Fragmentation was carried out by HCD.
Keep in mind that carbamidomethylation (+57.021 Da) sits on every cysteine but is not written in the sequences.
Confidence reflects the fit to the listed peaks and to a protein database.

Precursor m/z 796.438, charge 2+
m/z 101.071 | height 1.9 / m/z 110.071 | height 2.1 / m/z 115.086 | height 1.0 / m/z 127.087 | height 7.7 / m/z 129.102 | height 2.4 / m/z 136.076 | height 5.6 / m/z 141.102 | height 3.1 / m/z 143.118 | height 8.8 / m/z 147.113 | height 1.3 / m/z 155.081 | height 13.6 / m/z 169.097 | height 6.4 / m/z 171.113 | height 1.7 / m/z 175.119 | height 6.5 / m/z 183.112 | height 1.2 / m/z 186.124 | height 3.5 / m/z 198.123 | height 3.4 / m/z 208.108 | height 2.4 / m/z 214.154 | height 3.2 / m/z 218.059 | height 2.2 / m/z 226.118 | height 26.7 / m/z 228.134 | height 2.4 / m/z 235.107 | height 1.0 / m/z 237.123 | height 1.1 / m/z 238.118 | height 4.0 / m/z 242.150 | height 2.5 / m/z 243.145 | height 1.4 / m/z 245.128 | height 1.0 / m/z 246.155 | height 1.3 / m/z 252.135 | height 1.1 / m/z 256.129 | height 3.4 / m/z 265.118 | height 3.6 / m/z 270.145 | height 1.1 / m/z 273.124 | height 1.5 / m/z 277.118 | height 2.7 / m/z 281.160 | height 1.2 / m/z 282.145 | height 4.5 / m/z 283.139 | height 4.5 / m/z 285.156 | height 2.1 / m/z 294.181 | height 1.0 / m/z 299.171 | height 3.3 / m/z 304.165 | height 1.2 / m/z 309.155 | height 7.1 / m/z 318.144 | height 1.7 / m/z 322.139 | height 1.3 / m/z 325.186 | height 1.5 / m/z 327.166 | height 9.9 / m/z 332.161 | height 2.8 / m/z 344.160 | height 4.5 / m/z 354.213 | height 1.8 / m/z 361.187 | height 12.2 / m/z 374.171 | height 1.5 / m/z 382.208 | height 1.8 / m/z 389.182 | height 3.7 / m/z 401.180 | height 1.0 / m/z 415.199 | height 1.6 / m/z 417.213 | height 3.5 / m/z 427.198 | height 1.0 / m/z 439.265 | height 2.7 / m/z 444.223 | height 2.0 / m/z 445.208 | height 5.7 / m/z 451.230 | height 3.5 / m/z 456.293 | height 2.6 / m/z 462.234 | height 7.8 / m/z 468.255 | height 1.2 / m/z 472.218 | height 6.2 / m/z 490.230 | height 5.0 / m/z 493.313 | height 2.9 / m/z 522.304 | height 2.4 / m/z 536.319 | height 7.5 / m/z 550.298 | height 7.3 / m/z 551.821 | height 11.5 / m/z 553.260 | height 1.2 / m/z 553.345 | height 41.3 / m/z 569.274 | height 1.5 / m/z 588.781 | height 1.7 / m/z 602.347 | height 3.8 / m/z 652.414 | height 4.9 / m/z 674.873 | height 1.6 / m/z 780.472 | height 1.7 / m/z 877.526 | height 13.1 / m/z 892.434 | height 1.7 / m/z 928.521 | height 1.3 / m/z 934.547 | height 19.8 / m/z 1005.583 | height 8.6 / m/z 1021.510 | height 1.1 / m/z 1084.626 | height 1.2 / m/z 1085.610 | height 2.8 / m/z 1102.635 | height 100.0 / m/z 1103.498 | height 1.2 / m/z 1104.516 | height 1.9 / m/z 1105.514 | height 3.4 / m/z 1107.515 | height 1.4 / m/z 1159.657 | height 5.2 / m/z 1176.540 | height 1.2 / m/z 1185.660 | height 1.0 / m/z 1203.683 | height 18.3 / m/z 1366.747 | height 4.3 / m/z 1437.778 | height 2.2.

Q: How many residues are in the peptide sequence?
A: The peptide is 16 residues long.

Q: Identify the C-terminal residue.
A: It is arginine (R).

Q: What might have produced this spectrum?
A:
1. GPAYTPAGPQVPPLAR [0.99]

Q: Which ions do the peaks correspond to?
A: imm(Q) (101.071), a2 (127.087), imm(Y) (136.076), internal-PA-CO (141.102), b2 (155.081), internal-PA (169.097), y1 (175.119), a3 (198.123), b3-H2O (208.108), b3 (226.118), internal-QV (228.134), internal-AY (235.107), internal-YT-CO (237.123), y2 (246.155), internal-TPA-H2O (252.135), internal-YT (265.118), internal-TPA (270.145), internal-GPQ (283.139), internal-VPP (294.181), internal-PQV (325.186), internal-TPAG (327.166), internal-PAY (332.161), a4 (361.187), internal-GPQV (382.208), b4 (389.182), y8^2+ (439.265), internal-PAGPQ (451.230), y4 (456.293), a5 (462.234), b5-H2O (472.218), b5 (490.230), y5-NH3 (536.319), internal-PAGPQV (550.298), y11^2+ (551.821), y5 (553.345), b6-H2O (569.274), y12^2+ (602.347), y6 (652.414), y13-H2O^2+ (674.873), y7 (780.472), y8 (877.526), y9 (934.547), y10 (1005.583), b11-H2O (1021.510), y11-NH3 (1085.610), y11 (1102.635), y12 (1203.683), y13 (1366.747), y14 (1437.778)